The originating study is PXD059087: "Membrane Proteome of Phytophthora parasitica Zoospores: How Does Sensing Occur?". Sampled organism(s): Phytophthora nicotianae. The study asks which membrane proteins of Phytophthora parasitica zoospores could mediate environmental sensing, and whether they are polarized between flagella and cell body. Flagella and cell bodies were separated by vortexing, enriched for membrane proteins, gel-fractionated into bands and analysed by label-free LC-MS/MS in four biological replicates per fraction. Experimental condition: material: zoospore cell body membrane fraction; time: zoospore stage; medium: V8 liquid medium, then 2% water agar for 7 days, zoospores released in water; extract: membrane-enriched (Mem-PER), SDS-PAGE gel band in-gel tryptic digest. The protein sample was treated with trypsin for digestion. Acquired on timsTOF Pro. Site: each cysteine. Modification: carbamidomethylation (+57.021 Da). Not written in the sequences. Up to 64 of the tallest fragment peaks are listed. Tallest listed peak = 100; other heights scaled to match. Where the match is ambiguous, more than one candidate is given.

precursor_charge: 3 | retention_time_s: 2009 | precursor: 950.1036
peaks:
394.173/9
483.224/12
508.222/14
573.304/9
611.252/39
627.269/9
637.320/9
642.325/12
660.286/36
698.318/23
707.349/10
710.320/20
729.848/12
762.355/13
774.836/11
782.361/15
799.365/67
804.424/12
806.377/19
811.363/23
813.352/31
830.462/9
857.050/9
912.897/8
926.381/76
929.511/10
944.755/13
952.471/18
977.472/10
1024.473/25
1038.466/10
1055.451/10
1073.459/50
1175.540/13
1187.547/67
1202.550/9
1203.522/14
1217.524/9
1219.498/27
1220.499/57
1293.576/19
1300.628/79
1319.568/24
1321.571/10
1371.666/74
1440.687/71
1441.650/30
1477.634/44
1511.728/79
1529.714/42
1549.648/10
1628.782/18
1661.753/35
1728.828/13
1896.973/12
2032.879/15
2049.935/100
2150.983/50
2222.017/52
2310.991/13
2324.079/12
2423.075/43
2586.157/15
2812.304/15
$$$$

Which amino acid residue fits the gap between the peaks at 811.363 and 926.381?
Observed 115.018, residue mass 115.027, matched to aspartate (D).

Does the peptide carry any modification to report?
Yes, list oxidation on M17.

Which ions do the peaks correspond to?
394.17 y3, 483.22 b4, 508.22 y4, 573.30 int(PQYLA), 627.27 b6, 660.29 y11++, 698.32 b7, 710.32 y6, 774.84 y14++, 799.37 b8, 811.36 y7, 926.38 y8, 1024.47 b10, 1055.45 y9-H2O, 1073.46 y9, 1187.55 b11, 1203.52 y23-NH3++, 1220.50 y10, 1293.58 y24++, 1300.63 b12, 1319.57 y11, 1371.67 b13, 1440.69 b14-H2O, 1441.65 b14-NH3, 1477.63 y13, 1511.73 b15-H2O, 1529.71 b15, 1628.78 b16, 1661.75 y15, 2032.88 y18-NH3, 2049.94 y18, 2150.98 y19, 2222.02 y20, 2324.08 b22-NH3, 2423.08 y23, 2586.16 y24

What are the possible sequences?
VYYGGSATPQYLASAVM(ox)FDTTTNSCK [firm]

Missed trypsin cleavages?
Missed cleavages: none.

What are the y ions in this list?
y3, y4, y6, y7, y8, y9, y10, y11, y13, y14, y15, y18, y19, y20, y23 and y24.